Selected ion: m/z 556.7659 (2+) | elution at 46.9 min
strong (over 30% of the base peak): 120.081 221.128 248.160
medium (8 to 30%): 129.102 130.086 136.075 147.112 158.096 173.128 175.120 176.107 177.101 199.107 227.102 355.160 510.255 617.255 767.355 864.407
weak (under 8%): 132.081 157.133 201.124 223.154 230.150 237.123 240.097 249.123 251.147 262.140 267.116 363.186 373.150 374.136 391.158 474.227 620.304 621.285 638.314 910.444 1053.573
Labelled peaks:
120.081 imm F
129.102 y1-H2O
130.086 y1-NH3
147.112 y1
199.107 PE-CO internal
221.128 a2
227.102 PE internal
230.150 y2-H2O
248.160 y2
249.123 b2
355.160 PEQ internal
363.186 y3
391.158 QFD internal
510.255 y4
617.255 PEQFD internal
620.304 y5-H2O
621.285 y5-NH3
638.314 y5
767.355 y6
864.407 y7
Match: TFPEQFDTK
Probability correct: 0.99
PTMs: none
Monoisotopic mass: 1111.5186 Da
Error: -1.2 ppm
Matched intensity: 75%
Cleavages seen: 7 of 8
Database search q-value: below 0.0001
From protein: Dipeptidase E (pepE, B4EWD8)
Taxon: Proteus mirabilis
Measured neutral mass: 1111.517 Da
Residues the ladder does not order: T1-F2

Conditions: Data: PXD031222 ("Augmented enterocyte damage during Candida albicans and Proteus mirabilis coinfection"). The study's record names Candida albicans and Proteus mirabilis HI4320. The sample: strain: HI4320; medium: KBM cell culture medium; treatment: none (unconditioned medium); time: 5 h. Peptides were produced with trypsin as the protease. The instrument was Q Exactive HF.